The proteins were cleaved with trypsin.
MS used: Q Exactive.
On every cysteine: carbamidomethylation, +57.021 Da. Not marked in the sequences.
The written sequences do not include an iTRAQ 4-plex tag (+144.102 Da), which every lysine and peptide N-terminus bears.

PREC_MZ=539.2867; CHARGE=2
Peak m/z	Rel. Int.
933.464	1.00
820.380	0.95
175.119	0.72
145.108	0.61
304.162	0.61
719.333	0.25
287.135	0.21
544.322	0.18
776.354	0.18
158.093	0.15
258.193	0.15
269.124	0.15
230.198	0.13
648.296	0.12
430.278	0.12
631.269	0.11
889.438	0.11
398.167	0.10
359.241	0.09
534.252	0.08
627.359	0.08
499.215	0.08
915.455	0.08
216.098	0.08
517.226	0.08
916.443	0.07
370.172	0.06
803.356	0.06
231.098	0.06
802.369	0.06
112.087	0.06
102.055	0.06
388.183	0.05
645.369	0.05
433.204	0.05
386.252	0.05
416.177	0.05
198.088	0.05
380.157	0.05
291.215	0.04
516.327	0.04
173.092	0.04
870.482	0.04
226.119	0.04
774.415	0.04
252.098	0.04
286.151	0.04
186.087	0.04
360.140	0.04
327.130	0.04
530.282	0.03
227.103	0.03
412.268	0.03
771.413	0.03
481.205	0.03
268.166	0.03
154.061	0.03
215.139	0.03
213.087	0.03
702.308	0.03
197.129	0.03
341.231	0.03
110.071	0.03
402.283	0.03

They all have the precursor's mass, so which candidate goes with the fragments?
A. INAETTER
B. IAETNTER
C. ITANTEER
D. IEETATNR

C. Matched b and y ions: 5 for A, 5 for B, 13 for C and 3 for D.

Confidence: 99%
Assigned peaks: 102.055: imm(E) | 112.087: imm(R-NH3) | 145.108: cleaved tag | 158.093: y1-NH3 | 173.092: int TA | 175.119: y1 | 186.087: int AN | 198.088: int NT-H2O | 213.087: int TE-H2O | 216.098: int NT | 230.198: a1 | 231.098: int TE | 258.193: b1 | 286.151: y2-H2O | 287.135: y2-NH3 | 304.162: y2 | 341.231: b2-H2O | 359.241: b2 | 360.140: int TEE | 388.183: int TANT | 402.283: a3 | 412.268: b3-H2O | 416.177: y3-NH3 | 430.278: b3 | 433.204: y3 | 516.327: a4 | 517.226: y4-NH3 | 530.282: precursor-H2O^2+ | 534.252: y4 | 544.322: b4 | 627.359: b5-H2O | 631.269: y5-NH3 | 645.369: b5 | 648.296: y5 | 702.308: y6-NH3 | 719.333: y6 | 774.415: b6 | 802.369: y7-H2O | 803.356: y7-NH3 | 820.380: y7